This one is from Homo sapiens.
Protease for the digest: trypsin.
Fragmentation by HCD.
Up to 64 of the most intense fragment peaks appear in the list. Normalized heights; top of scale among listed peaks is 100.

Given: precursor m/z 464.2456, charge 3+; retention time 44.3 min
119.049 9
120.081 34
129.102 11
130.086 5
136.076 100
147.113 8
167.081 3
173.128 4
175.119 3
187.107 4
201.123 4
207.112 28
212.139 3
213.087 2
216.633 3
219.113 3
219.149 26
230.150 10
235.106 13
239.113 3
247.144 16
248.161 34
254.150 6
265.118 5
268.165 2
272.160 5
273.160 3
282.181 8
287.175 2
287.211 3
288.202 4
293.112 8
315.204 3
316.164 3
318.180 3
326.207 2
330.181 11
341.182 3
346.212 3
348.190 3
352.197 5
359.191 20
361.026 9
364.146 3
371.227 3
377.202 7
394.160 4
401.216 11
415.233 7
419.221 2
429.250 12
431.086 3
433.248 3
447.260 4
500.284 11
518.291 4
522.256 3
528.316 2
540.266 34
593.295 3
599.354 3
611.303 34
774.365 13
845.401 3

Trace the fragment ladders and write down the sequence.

With a charge of 3+, the precursor at m/z 464.2456 amounts to 1389.715 Da as a neutral molecule.

Take water plus a proton (19.018) as the start and read the y series from the C-terminus:
y1 147.113: +128.095 = K
y2 248.161: +101.048 = T
y3 377.202: +129.041 = E
y4 540.266: +163.064 = Y
y5 611.303: +71.037 = A
y6 774.365: +163.062 = Y
y7 845.401: +71.036 = A
Final y -> MH+: 545.32 = an unresolved gap

With a proton (1.007) as the starting point, the b ladder from the N-terminus reads:
b2 247.144: +246.137 = possibly F + V (order not shown)
b3 346.212: +99.068 = V
b4 433.248: +87.036 = S

Across the two ladders, b 433.248 to the complement of y 845.401: 113.08 = L/I

Sequence with mass gaps: {246.137}VSLAYAYETK. I and L are not distinguished.

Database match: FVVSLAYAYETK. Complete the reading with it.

Gap 246.137 -> FV (246.137)
The whole peptide comes to 1389.718 Da, against 1389.715 measured.

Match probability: 99%
Peak labels: 120.081 imm F; 129.102 y(1)-H2O; 130.086 y(1)-NH3; 136.076 imm Y; 147.113 y(1); 173.128 int. SL-CO; 187.107 int. VS; 201.123 int. SL; 207.112 int. AY-CO; 219.149 a(2); 230.150 y(2)-H2O; 235.106 int. AY; 247.144 b(2); 248.161 y(2); 254.150 int. SLA-H2O; 265.118 int. YE-CO; 272.160 int. SLA; 293.112 int. YE; 346.212 b(3); 348.190 int. LAY; 359.191 y(3)-H2O; 371.227 int. VSLA; 377.202 y(3); 394.160 int. YET; 415.233 b(4)-H2O; 433.248 b(4); 522.256 y(4)-H2O; 528.316 b(5)-H2O; 540.266 y(4); 593.295 y(5)-H2O; 599.354 b(6)-H2O; 611.303 y(5); 774.365 y(6); 845.401 y(7)